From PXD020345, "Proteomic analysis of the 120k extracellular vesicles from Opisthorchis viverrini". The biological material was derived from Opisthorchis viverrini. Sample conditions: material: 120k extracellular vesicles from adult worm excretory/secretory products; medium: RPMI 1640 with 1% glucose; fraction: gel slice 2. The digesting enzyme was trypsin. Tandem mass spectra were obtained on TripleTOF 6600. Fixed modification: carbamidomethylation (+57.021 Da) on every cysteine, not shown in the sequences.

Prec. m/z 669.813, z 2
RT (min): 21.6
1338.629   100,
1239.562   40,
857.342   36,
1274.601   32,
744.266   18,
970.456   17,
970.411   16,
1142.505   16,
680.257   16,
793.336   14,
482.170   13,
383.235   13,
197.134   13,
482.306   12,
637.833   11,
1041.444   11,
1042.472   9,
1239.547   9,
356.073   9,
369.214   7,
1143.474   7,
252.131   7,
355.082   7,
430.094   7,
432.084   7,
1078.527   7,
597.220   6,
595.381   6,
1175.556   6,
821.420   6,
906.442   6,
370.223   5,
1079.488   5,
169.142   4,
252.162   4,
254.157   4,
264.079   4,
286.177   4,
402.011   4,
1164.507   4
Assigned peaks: y4 597.22; y6 +LM(ox) 857.34; y7 +L 970.41; y8 +A 1041.44; y9 +T 1142.51; y10 +P 1239.55; b4 369.21; b5 +L 482.31; b6 +L 595.38; b10 1164.51; y6-CH4SO 793.34; y10-CH4SO 1175.56; precursor 1338.63; internal TAL 286.18
Suggested sequence: VPTALLM(ox)DM(ox)CR (confident)
Elemental formula: C54H95N15O18S3 | Intensity explained: 48% | Bond coverage: 8 of 10 | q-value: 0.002 | Precursor neutral mass: 1337.611 Da | Order taken from the database: D8-C10